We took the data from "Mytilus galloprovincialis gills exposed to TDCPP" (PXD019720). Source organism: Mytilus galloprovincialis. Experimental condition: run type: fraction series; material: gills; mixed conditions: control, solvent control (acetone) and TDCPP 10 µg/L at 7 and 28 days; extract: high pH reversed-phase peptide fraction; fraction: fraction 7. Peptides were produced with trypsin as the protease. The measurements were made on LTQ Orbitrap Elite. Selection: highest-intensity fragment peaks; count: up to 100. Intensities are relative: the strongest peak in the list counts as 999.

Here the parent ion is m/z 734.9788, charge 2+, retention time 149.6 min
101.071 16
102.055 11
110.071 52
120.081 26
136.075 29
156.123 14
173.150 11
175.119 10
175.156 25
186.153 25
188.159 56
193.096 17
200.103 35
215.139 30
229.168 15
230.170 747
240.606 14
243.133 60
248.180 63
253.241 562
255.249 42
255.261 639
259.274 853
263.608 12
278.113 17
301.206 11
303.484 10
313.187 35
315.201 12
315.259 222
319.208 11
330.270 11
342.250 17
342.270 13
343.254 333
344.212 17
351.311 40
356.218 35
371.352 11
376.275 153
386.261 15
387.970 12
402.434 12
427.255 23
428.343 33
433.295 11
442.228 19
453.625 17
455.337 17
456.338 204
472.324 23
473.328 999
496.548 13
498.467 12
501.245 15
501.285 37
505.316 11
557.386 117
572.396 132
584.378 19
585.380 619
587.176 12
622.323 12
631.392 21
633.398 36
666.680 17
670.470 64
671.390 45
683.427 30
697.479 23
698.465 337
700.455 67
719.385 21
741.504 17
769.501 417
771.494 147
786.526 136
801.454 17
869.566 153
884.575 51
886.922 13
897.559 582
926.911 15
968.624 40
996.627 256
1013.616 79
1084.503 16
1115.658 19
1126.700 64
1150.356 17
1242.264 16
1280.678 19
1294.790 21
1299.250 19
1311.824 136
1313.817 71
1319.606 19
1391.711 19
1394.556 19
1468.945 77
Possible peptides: {"(+229.16)-LLEIAQVPK(+229.16)": "almost certain"}
Mods: a TMT 6/10/11-plex tag on the N-terminus and a TMT 6/10/11-plex tag on K9
Molecular formula: C63[13C]8H123N13[15N]2O17
Theoretical neutral mass: 1467.9430 Da
Share of listed intensity explained: 63%
Cleavages seen: 8 of 8
Protein: UTP--glucose-1-phosphate uridylyltransferase (MGAL_10B071031, A0A8B6ET33)
Protein's organism: Mytilus galloprovincialis
Neutral mass: 1467.943 Da
Order taken from the database: none
Matched peaks:
y1	376.28
y2	473.33
y3	572.40
y4	700.46
y5	771.49
y6	884.58
y7	1013.62
y8	1126.70
b1	343.25
b2	456.34
b3	585.38
b4	698.47
b5	769.50
b6	897.56
b7	996.63
y4-NH3	683.43
a1	315.26
a2	428.34
a3	557.39
a4	670.47
a5	741.50
a6	869.57
prec	1468.95
internal-AQ	200.10
internal-LE-CO	215.14
internal-LE	243.13
internal-IAQ	313.19
internal-LEI	356.22
internal-LEIA	427.26
internal-EIAQ	442.23
imm. Q	101.07
imm. E	102.06
intact tag	230.17